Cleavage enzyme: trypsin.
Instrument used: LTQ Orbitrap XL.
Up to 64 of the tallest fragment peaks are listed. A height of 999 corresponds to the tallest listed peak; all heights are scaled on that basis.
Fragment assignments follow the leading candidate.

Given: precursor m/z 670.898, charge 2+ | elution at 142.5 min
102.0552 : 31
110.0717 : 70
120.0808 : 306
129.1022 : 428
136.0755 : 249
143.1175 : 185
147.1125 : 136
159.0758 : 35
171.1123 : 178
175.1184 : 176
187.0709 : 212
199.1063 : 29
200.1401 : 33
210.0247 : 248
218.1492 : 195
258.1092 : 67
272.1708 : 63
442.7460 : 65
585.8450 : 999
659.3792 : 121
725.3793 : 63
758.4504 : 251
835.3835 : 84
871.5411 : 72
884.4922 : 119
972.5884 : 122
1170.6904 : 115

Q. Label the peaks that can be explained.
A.
- y1 +R, 175.12
- y5, 659.38
- y6 +V, 758.45
- y7 +L, 871.54
- y8 +T, 972.59
- y10 +PT, 1170.69
- y10++, 585.85
- b2 +GL, 171.11
- a2, 143.12
- internal PT, 199.11

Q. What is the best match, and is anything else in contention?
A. GLPTTLVDQLKR, 0.99